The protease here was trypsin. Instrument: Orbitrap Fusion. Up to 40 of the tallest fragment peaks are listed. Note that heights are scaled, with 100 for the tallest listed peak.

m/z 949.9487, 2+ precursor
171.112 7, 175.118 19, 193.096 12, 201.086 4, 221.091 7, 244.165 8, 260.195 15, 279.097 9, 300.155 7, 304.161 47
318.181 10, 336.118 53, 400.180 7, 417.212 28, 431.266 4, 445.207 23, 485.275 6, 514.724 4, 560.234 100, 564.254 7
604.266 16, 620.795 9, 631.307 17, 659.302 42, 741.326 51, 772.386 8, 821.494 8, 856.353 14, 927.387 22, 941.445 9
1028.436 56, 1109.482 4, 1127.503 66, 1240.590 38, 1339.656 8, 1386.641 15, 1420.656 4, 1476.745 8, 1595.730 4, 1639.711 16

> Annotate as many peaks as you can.
171.112 → int(LG)
175.118 → y1
193.096 → int(GY-CO)
221.091 → int(GY)
279.097 → int(YD)
304.161 → y2
336.118 → int(GYD)
417.212 → a4
445.207 → b4
514.724 → y9^2
560.234 → b5
564.254 → y10^2
604.266 → y5
620.795 → y11^2
631.307 → a6
659.302 → b6
741.326 → y6
772.386 → b7
856.353 → y7
927.387 → y8
1028.436 → y9
1127.503 → y10
1240.590 → y11
1339.656 → y12
1595.730 → b15

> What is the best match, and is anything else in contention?
(pyro)-QLGYDVIVTADHGQDER (confident)

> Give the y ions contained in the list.
y1, y2, y5, y6, y7, y8, y9, y10, y11 and y12.

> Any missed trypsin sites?
The peptide contains none.

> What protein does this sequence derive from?
Type I phosphodiesterase/nucleotide pyrophosphatase family protein (SPO3000, Q5LP50, Ruegeria pomeroyi), residues 237 to 253.

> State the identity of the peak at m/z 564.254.
m/z 564.254 is due to y10^2, that is, the last 10 residues (VTADHGQDER), charge 2+.